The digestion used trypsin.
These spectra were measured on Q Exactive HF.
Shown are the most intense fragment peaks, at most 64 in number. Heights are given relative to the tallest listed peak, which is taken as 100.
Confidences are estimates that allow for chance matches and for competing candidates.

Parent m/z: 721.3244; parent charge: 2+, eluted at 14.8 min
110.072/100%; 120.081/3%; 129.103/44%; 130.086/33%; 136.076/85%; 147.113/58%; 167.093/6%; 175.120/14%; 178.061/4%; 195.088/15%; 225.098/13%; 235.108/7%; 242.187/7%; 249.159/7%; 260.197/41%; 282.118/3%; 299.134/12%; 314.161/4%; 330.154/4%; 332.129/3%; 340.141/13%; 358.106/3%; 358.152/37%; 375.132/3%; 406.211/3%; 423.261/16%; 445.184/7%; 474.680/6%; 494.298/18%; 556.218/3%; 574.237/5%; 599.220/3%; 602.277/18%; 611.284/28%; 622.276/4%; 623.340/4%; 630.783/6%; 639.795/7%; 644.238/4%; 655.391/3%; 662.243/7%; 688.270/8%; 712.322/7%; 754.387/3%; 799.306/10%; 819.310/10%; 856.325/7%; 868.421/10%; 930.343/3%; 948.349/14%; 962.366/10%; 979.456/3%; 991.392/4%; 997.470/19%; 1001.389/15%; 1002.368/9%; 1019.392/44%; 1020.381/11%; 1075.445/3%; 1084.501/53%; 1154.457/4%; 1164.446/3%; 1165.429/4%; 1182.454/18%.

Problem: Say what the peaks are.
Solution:
- imm. H, 110.072
- y1-H2O, 129.103
- y1-NH3, 130.086
- imm. Y, 136.076
- y1, 147.113
- internal GH-CO, 167.093
- internal GH, 195.088
- internal HS, 225.098
- internal AY, 235.108
- y2-H2O, 242.187
- y2, 260.197
- internal GHS, 282.118
- a3, 330.154
- internal MEA, 332.129
- b3-H2O, 340.141
- b3, 358.152
- internal ENM, 375.132
- y3, 423.261
- b4, 445.184
- b8++, 474.680
- y4, 494.298
- b5-H2O, 556.218
- y10-H2O++, 602.277
- y10++, 611.284
- y5, 623.340
- y11-H2O++, 630.783
- y11++, 639.795
- b6, 688.270
- parent-H2O++, 712.322
- y6, 754.387
- b7, 819.310
- y7, 868.421
- b8-H2O, 930.343
- b8, 948.349
- y8-H2O, 979.456
- a9, 991.392
- y8, 997.470
- b9-H2O, 1001.389
- b9-NH3, 1002.368
- b9, 1019.392
- y9, 1084.501
- a10, 1154.457
- b10-H2O, 1164.446
- b10-NH3, 1165.429
- b10, 1182.454

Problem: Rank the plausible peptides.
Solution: YGHSENMEAYLK (confident)